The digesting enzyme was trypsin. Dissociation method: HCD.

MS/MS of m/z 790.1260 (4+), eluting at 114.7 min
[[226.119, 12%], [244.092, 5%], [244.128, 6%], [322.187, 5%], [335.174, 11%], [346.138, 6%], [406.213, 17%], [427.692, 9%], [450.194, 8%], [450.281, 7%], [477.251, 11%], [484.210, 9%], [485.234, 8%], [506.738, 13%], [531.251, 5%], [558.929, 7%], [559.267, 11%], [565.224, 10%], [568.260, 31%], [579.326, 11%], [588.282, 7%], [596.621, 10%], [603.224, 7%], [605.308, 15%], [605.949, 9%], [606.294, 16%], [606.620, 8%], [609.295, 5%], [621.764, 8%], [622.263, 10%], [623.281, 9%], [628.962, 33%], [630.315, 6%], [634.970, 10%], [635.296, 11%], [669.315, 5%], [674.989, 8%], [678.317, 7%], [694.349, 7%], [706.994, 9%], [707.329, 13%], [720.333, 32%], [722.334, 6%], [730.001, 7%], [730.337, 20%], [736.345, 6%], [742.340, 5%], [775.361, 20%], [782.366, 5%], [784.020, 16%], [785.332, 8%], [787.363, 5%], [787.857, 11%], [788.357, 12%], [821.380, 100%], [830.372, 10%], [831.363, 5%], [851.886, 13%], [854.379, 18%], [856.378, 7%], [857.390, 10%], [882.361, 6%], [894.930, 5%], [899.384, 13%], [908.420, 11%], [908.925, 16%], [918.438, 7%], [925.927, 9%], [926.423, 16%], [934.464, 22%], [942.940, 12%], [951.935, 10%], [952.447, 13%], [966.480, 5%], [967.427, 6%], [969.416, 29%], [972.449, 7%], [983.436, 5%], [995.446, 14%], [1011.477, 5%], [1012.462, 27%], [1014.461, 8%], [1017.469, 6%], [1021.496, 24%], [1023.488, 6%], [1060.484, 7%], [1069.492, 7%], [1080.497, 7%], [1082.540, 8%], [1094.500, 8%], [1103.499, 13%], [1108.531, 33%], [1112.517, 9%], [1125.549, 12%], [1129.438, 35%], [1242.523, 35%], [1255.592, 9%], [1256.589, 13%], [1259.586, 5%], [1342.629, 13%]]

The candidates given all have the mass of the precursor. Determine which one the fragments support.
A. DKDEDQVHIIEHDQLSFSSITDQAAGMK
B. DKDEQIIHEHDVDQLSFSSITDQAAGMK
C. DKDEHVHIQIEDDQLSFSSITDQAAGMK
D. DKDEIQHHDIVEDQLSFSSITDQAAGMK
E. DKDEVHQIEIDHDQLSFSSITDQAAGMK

The answer is A, DKDEDQVHIIEHDQLSFSSITDQAAGMK. How many b and y ions match? 25 for A, 21 for B, 21 for C, 21 for D and 23 for E.

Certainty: 99%
Interpreted peaks: 226.119 (b2-H2O), 244.092 (DQ internal), 244.128 (b2), 335.174 (y3), 406.213 (y4), 477.251 (y5), 484.210 (b8(2+)), 568.260 (b14(3+)), 588.282 (y6-NH3), 603.224 (b5), 605.308 (y6), 605.949 (b15(3+)), 634.970 (b16(3+)), 720.333 (y7), 730.337 (b12(2+)), 787.857 (b13(2+)), 788.357 (b13(2+) 13C), 821.380 (y8), 851.886 (b14(2+)), 908.420 (b15(2+)), 908.925 (b15(2+) 13C), 918.438 (y17(2+)), 934.464 (y9), 942.940 (b16-H2O(2+)), 951.935 (b16(2+)), 1021.496 (y10), 1060.484 (b18-NH3(2+)), 1080.497 (b9), 1103.499 (b19-H2O(2+)), 1108.531 (y11), 1112.517 (b19(2+)), 1255.592 (y12), 1256.589 (y12 13C), 1342.629 (y13)